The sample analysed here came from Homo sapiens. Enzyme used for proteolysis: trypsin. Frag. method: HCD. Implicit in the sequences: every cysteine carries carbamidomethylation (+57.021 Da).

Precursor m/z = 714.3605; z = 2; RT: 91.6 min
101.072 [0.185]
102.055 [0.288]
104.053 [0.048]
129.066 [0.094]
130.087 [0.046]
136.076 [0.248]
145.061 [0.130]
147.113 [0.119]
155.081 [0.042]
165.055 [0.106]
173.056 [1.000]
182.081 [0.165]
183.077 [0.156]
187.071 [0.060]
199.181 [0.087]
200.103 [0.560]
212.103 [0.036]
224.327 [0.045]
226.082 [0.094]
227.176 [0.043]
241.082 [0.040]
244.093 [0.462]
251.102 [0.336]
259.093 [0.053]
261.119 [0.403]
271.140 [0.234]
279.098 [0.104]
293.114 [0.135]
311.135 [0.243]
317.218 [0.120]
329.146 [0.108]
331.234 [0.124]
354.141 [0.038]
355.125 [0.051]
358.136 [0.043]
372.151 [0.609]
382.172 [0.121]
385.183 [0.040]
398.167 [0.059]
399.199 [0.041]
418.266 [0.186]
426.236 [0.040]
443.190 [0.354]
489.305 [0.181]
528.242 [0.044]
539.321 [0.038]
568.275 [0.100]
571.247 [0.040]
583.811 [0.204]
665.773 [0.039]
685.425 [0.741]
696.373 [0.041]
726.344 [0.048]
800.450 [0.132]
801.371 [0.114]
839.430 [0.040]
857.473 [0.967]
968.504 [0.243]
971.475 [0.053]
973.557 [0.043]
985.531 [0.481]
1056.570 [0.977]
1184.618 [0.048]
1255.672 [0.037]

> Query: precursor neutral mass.
1426.706 Da = 2 × (m/z − 1.00728).

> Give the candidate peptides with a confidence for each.
1. (+43.01)-EAQAQGDPVASAIK [0.99]

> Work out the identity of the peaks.
147.113: y1; 331.234: y3; 418.266: y4; 489.305: y5; 685.425: y7; 800.450: y8; 857.473: y9; 985.531: y10; 1056.570: y11; 1184.618: y12; 1255.672: y13; 173.056: b1; 244.093: b2; 372.151: b3; 443.190: b4; 571.247: b5; 130.087: y1-NH3; 968.504: y10-NH3; 583.811: y12-H2O++; 226.082: b2-H2O; 354.141: b3-H2O; 355.125: b3-NH3; 145.061: a1; 200.103: internal AQ; 271.140: internal AQA; 385.183: internal QAQG; 398.167: internal QGDP; 399.199: internal AQAQ; 426.236: internal PVASA; 539.321: internal PVASAI; 101.072: immonium Q; 102.055: immonium E